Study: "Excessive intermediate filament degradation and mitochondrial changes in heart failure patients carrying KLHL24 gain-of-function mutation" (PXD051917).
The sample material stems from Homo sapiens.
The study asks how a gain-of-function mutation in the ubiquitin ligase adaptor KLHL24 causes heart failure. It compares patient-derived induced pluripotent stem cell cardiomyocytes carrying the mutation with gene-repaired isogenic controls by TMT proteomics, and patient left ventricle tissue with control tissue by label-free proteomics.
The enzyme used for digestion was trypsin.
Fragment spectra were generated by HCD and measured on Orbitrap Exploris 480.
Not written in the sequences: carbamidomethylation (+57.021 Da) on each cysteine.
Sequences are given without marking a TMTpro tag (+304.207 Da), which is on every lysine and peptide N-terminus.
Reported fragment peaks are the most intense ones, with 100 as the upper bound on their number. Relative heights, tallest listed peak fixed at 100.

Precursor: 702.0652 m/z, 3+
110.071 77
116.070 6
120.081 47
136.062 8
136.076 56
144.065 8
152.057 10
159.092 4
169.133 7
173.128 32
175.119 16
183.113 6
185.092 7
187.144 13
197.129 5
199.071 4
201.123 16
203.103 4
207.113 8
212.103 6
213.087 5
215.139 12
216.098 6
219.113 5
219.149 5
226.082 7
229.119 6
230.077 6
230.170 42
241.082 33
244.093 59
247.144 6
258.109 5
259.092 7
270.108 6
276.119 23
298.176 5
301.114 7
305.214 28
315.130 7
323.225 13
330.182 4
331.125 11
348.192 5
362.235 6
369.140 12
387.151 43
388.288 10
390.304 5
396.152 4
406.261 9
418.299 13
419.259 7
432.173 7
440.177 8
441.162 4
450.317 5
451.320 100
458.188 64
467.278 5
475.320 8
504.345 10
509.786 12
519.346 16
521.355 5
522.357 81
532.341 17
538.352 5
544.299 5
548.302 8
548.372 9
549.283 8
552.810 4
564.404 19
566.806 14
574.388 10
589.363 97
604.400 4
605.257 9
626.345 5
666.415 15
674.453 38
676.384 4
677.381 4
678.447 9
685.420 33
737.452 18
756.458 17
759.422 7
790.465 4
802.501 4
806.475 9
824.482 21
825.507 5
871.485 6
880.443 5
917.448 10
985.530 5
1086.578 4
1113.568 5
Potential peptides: {"TIFASHGNFFNIK": 0.99}
PTMs: only the fixed ones | Molecular formula: C87[13C]14H152N20[15N]4O24 | Calculated mass: 2103.1762 Da | Precursor mass error: -1.2 ppm | Intensity explained: 26% | Backbone bonds with an ion: 10 of 12 | Protein match: Fat storage-inducing transmembrane protein 1 (FITM1, A5D6W6) | Residues: 78-90 | Order not fixed by the main ion series: H6-G7
Identified fragments: 110.071 [Imm-H], 120.081 [Imm-F], 305.214 [cleaved tag], 406.261 [b1], 451.320 [y1], 509.786 [b7 2+], 519.346 [b2], 564.404 [y2], 566.806 [b8 2+], 666.415 [b3], 678.447 [y3], 737.452 [b4], 806.475 [b5-H2O], 824.482 [b5]